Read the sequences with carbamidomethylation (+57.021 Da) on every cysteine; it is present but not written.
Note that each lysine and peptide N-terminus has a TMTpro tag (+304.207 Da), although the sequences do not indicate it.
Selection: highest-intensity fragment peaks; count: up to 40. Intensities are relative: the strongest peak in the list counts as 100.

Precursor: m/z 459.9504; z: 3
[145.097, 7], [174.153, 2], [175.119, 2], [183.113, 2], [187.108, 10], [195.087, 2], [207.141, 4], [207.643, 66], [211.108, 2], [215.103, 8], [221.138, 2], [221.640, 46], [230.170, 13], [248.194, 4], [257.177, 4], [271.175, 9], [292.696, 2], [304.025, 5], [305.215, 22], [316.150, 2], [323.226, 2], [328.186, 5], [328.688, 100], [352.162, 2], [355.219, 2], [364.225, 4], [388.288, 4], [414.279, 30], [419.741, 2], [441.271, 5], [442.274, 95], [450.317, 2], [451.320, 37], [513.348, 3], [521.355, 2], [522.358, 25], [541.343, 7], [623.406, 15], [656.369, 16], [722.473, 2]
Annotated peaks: 451.320: y1+, 522.358: y2+, 623.406: y3+, 722.473: y4+, 442.274: b1+, 221.640: b1++, 541.343: b2+, 271.175: b2++, 656.369: b3+, 328.688: b3++, 419.741: b5-H2O++, 414.279: a1+, 513.348: a2+, 187.108: int. VD-CO, 215.103: int. VD, 316.150: int. DVT, 305.215: whole tag
Best candidate: HVDVTAK - 99%
Modified residues: only the fixed ones
Error: +1.5 ppm
Share of listed intensity explained: 74%
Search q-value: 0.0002
Protein: Cytochrome P450 2C11 (Cyp2c11, P08683)
Protein positions: 316-322
Species: Rattus norvegicus
Residues whose order the peaks leave open: none

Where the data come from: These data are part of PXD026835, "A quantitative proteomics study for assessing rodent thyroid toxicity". The sample material stems from Rattus norvegicus. Experimental condition: strain: Wistar (RjHan:WI), male; material: liver; fraction: 1. Enzyme: trypsin. Measured on Q Exactive HF (HCD).